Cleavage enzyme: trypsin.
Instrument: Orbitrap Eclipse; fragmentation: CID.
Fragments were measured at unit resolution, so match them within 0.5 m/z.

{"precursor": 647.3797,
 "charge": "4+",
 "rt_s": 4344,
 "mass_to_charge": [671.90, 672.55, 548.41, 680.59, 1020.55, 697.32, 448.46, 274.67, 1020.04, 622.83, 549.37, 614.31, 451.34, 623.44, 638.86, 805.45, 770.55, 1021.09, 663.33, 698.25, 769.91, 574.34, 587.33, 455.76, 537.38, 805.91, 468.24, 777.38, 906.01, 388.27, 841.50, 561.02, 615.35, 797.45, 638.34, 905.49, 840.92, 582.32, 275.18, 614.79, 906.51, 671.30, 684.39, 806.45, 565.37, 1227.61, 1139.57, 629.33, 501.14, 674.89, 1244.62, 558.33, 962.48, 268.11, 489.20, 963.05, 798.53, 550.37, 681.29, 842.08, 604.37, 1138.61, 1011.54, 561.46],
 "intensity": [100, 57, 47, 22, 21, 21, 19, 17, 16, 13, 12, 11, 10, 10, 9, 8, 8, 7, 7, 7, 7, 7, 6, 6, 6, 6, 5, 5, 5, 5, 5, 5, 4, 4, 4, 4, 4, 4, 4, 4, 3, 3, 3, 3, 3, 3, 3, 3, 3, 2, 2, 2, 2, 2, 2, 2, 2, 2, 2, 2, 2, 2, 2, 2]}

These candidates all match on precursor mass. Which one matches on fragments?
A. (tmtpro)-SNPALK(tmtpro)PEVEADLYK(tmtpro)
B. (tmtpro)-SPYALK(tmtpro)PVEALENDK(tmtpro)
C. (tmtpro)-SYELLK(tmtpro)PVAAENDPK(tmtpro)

The peptide is (tmtpro)-SYELLK(tmtpro)PVAAENDPK(tmtpro) (C).

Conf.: 0.99
Annotated peaks:
  274.67 y_2++
  451.34 y_1
  537.38 b_2-H2O
  548.41 y_2
  549.37 y_2 M+1
  574.34 y_8++
  614.31 y_9-NH3++ or y_9-H2O++
  622.83 y_9++
  663.33 y_3
  671.90 b_6++
  684.39 b_3
  777.38 y_4
  797.45 b_4
  798.53 b_4 M+1
  805.45 b_9++
  1020.55 b_13++
  1244.62 y_9